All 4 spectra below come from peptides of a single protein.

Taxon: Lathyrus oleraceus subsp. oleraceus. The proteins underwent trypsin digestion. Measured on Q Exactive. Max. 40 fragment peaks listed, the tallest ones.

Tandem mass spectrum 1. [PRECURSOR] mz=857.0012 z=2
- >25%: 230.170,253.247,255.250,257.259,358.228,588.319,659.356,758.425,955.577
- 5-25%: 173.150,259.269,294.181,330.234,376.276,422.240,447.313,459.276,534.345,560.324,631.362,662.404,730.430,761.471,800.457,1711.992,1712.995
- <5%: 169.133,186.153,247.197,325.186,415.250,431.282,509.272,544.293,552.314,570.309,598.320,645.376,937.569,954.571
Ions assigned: {"230.170": "tag ion", "294.181": "int. VPP", "325.186": "int. PVQ", "330.234": "a1", "358.228": "b1", "376.276": "y1", "422.240": "int. PPVQ", "431.282": "a2", "447.313": "y2", "459.276": "b2", "509.272": "int. PPVQS", "534.345": "y3", "560.324": "a3", "570.309": "b3-H2O", "588.319": "b3", "631.362": "a4", "645.376": "y4-NH3", "659.356": "b4", "662.404": "y4", "730.430": "a5", "758.425": "b5", "761.471": "y5", "937.569": "y7-H2O", "955.577": "y7", "1712.995": "prec"}
Putative IDs: {"(tmt)-QTEAVPPVQSAK(tmt)": "99%"}

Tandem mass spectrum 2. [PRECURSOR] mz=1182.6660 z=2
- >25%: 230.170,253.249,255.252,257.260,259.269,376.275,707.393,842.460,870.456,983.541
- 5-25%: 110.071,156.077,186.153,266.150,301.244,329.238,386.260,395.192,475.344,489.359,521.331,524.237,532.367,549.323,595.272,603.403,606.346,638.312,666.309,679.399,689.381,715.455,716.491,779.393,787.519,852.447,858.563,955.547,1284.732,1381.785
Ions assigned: {"230.170": "tag ion", "266.150": "int. PPA", "301.244": "a1", "329.238": "b1", "376.275": "y1", "386.260": "b2", "395.192": "int. PPAE", "475.344": "y2", "521.331": "a3", "524.237": "int. PPAEE", "532.367": "y3", "549.323": "b3", "595.272": "int. PPAEEA", "603.403": "y4", "606.346": "b4", "679.399": "a5", "689.381": "b5-H2O", "707.393": "b5", "716.491": "y5", "787.519": "y6", "842.460": "a6", "852.447": "b6-H2O", "858.563": "y7", "870.456": "b6", "955.547": "a7", "983.541": "b7", "1284.732": "y11", "1381.785": "y12"}
Putative IDs: {"(tmt)-VGYGTYLPPAEEAAIAGVK(tmt)": "99%"}

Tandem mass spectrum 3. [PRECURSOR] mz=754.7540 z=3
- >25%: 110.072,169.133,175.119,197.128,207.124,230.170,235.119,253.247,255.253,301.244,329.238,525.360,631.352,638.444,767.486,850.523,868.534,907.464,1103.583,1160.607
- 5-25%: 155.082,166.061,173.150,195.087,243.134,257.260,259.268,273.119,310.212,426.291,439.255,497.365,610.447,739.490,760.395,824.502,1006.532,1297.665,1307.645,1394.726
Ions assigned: {"110.072": "imm(H)", "155.082": "int. GP", "169.133": "int. PV-CO", "175.119": "y1", "195.087": "int. HG", "197.128": "int. PV", "207.124": "int. PH-CO", "230.170": "tag ion", "235.119": "int. PH", "243.134": "int. LE", "273.119": "int. SNA", "301.244": "a1", "310.212": "int. PVL", "329.238": "b1", "426.291": "b2", "439.255": "int. PVLE", "497.365": "a3", "525.360": "b3", "610.447": "a4", "631.352": "y6", "638.444": "b4", "739.490": "a5", "760.395": "y7", "767.486": "b5", "850.523": "b6-H2O", "868.534": "b6", "907.464": "y8", "1006.532": "y9", "1103.583": "y10", "1160.607": "y11", "1297.665": "y12", "1394.726": "y13"}
Putative IDs: {"(tmt)-VPVLETPHGPVFESNAIAR": "99%"}

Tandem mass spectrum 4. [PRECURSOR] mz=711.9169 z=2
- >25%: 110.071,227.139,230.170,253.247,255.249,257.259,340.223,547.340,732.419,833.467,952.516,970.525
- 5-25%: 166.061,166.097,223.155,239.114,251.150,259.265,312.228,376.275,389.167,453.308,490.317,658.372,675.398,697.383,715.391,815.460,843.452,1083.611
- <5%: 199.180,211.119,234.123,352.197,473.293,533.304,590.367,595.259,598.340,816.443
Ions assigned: {"110.071": "imm(H)", "211.119": "int. HT-CO", "223.155": "int. LH-CO", "227.139": "b2", "230.170": "tag ion", "239.114": "int. HT", "251.150": "int. LH", "312.228": "a3", "340.223": "b3", "352.197": "int. LHT", "376.275": "y1", "453.308": "b4", "473.293": "y2-NH3", "490.317": "y2", "533.304": "y8-H2O²⁺", "547.340": "y3", "590.367": "b5", "658.372": "y4-NH3", "675.398": "y4", "715.391": "y5-NH3", "732.419": "y5", "815.460": "y6-H2O", "816.443": "y6-NH3", "833.467": "y6", "952.516": "y7-H2O", "970.525": "y7", "1083.611": "y8"}
Putative IDs: {"(ac)-ALILHTGQGNK(tmt)": "99%"}

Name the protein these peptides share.
Elongation factor 1-gamma (KIW84_040009, A0A9D4X517, Pisum sativum).

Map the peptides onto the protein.
ALILHTGQGNK (2-12), VPVLETPHGPVFESNAIAR (54-72), VGYGTYLPPAEEAAIAGVK (117-135), QTEAVPPVQSAK (208-219).

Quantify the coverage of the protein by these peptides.
61 of 413 residues (15%).